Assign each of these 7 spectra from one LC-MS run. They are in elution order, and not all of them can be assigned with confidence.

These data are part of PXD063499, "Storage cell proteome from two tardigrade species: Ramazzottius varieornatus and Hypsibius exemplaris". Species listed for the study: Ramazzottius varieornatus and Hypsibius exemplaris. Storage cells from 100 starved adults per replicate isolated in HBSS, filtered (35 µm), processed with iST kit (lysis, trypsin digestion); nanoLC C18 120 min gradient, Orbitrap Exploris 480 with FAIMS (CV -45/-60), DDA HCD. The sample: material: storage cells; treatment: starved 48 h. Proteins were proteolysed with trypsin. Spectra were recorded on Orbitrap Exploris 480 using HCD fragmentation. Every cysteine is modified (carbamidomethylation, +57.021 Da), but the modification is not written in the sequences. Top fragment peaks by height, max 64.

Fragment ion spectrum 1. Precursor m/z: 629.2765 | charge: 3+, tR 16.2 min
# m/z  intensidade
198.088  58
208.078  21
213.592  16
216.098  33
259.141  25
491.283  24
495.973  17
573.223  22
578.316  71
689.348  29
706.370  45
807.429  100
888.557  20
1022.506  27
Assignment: ASGANGDGSM(ox)SQTQSGSTVK (probable)
Theoretical neutral mass: 1884.8119 Da; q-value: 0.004; Source protein: Protease 1 (P15636); Precursor neutral mass: 1884.808 Da
Peak identities: y5 at 491.283, y6 at 578.316, y7 at 706.370, y8 at 807.429, y10 at 1022.506, b3 at 216.098, b7 at 573.223, y7-NH3 at 689.348, b3-H2O at 198.088

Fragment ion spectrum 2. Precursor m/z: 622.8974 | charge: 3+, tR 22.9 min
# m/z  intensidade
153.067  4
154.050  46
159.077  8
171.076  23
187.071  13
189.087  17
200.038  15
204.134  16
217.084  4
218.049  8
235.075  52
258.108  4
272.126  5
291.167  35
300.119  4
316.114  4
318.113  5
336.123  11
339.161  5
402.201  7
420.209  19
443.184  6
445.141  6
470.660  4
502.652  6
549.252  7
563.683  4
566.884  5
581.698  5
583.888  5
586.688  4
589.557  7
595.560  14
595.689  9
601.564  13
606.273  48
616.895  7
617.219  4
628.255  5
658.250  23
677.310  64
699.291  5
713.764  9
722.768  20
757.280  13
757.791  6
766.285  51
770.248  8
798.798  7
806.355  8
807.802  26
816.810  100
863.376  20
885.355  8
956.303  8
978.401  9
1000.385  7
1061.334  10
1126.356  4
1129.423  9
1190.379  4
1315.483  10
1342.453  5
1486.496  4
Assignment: SM(ox)TSEGEEDGEAGEESGK with a sodium ion in place of a proton (+21.982 Da) (unlocalised) (probable)
Source protein: Reelin domain-containing protein (RvY_09979, A0A1D1VB89); Precursor neutral mass: 1865.670 Da
Peak identities: y2 at 204.134, y3 at 291.167, y4 at 420.209, y5 at 549.252, y6 at 606.273, y7 at 677.310, y7 2+ at 339.161, y8 at 806.355, y9 at 863.376, y10 at 1000.385, y11 at 1129.423, y13 at 1315.483, y13 2+ at 658.250, y14 2+ at 722.768, y15 2+ at 766.285, y16 2+ at 816.810, b2 at 235.075, b3 at 336.123, b10 at 1061.334, b11 at 1190.379, y4-H2O at 402.201, y14-H2O 2+ at 713.764, y15-H2O 2+ at 757.280, y16-H2O 2+ at 807.802, b2-CH4SO at 171.076, b3-CH4SO at 272.126, b3-H2O at 318.113, parent-CH4SO 3+ at 601.564, parent-H2O 3+ at 616.895, parent-NH3 3+ at 617.219, internal EG-CO at 159.077, internal EG at 187.071, internal TS at 189.087, internal SE at 217.084, internal GEA at 258.108, internal EGE at 316.114

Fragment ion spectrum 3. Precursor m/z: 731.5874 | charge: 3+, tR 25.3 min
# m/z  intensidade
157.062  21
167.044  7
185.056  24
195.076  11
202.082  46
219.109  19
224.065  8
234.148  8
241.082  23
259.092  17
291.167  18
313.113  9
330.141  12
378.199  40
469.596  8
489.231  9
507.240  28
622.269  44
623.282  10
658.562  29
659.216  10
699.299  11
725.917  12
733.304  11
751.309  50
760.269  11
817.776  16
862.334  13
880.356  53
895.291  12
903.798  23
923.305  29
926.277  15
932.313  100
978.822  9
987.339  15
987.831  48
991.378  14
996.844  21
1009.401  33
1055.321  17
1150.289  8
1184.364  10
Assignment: SNQGGDDDDEEEEEDESGSK with a sodium ion in place of a proton (+21.982 Da); the site is not settled (probable)
Source protein: Uncharacterized protein (RvY_08907-1, A0A1D1VA20); Precursor neutral mass: 2191.740 Da
Peak identities: y2 at 234.148, y3 at 291.167, y4 at 378.199, y5 at 507.240, y6 at 622.269, y7 at 751.309, y8 at 880.356, y9 at 1009.401, y13 2+ at 760.269, y14 2+ at 817.776, y16 2+ at 903.798, y17 2+ at 932.313, b2 at 202.082, b3 at 330.141, b9 at 926.277, b10 at 1055.321, b11 at 1184.364, y5-H2O at 489.231, y7-H2O at 733.304, y8-H2O at 862.334, y9-H2O at 991.378, y16-NH3 2+ at 895.291, y17-H2O 2+ at 923.305, y18-H2O 2+ at 987.339, y18-NH3 2+ at 987.831, b2-NH3 at 185.056, b3-NH3 at 313.113, parent-NH3 3+ at 725.917, internal EE-H2O at 241.082, internal EE at 259.092

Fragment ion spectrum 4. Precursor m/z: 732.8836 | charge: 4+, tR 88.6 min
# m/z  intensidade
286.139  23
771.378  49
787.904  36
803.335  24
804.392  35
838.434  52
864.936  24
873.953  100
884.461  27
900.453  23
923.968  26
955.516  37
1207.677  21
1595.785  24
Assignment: KVTSPEEIAQVATISAN(deam)GDREVGDLISK (possible)
Precursor neutral mass: 2927.505 Da
Peak identities: y15 2+ at 787.904, y16 2+ at 838.434, y17 2+ at 873.953, b7 at 771.378, b8 at 884.461, b9 at 955.516, y17-H2O 2+ at 864.936, internal TSP at 286.139

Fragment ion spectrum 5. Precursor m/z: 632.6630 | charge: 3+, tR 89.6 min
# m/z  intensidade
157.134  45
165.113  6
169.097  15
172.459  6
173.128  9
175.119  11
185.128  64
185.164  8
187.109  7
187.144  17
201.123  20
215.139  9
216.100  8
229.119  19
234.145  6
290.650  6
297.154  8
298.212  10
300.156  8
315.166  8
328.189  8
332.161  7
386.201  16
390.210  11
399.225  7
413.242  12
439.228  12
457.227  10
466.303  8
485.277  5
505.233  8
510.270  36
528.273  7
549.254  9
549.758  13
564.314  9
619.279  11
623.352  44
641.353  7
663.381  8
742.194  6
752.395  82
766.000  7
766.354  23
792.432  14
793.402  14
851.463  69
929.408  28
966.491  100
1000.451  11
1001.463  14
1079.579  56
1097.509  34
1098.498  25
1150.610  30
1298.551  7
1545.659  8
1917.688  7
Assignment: VTNAVITVPAYFNDSQR selected as M+1 (confident)
Theoretical neutral mass: 1893.9585 Da; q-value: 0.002; Source protein: HSP70-13 (RvY_14004-1, A0A1D1VV02); Precursor neutral mass: 1894.967 Da (M+1 peak)
Peak identities: y1 at 175.119, y3 at 390.210, y4 at 505.233, y5 at 619.279, y6 at 766.354, y7 at 929.408, y8 at 1000.451, y9 at 1097.509, y9 2+ at 549.254, b2 at 201.123, b3 at 315.166, b4 at 386.201, b5 at 485.277, b3-H2O at 297.154, a2 at 173.128, y9 2+ iso1 at 549.758, y8 iso1 at 1001.463

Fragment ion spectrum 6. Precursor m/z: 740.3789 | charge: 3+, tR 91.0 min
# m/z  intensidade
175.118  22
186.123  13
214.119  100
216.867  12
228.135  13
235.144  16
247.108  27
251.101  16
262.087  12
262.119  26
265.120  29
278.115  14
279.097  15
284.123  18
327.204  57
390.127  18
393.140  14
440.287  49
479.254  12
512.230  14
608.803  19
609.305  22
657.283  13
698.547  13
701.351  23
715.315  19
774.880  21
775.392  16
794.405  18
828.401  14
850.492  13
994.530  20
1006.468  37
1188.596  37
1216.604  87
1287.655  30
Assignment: VNIVINYDAPIDSDTYLHR selected as M+1 (probable)
Theoretical neutral mass: 2217.1066 Da; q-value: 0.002; Source protein: RNA helicase (RvY_10083-1, A0A1D1VG33); Precursor neutral mass: 2218.115 Da (M+1 peak)
Peak identities: y1 at 175.118, y8 at 1006.468, y10 at 1216.604, y10 2+ at 608.803, y11 at 1287.655, b2 at 214.119, b3 at 327.204, a2 at 186.123, internal NI at 228.135, internal TY-H2O at 247.108, internal YD-CO at 251.101, internal TY at 265.120, internal NY at 278.115, internal YD at 279.097, internal DAP at 284.123, internal NYD at 393.140, internal NIVI at 440.287, y10 2+ iso1 at 609.305

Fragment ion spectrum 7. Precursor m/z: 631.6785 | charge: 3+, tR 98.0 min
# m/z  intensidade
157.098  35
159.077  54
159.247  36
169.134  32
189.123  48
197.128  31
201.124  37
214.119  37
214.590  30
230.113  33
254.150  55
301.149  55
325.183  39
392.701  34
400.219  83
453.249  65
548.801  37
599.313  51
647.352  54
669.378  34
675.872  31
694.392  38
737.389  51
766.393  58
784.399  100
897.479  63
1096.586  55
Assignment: TGAAVGAAAGGLAAGPVGAAVGGVA (probable)
Theoretical neutral mass: 1892.0116 Da; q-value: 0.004; Source protein: Glycine zipper domain-containing protein (RvY_13337-1, A0A1D1VW31); Precursor neutral mass: 1892.014 Da
Peak identities: y2 at 189.123, b2 at 159.077, b3 at 230.113, b4 at 301.149, b5 at 400.219, b8 at 599.313, b11 at 784.399, b12 at 897.479, b15 at 1096.586, b11-H2O at 766.393, internal VG at 157.098, internal PV-CO at 169.134, internal PV at 197.128, internal AAA at 214.119, internal GPV at 254.150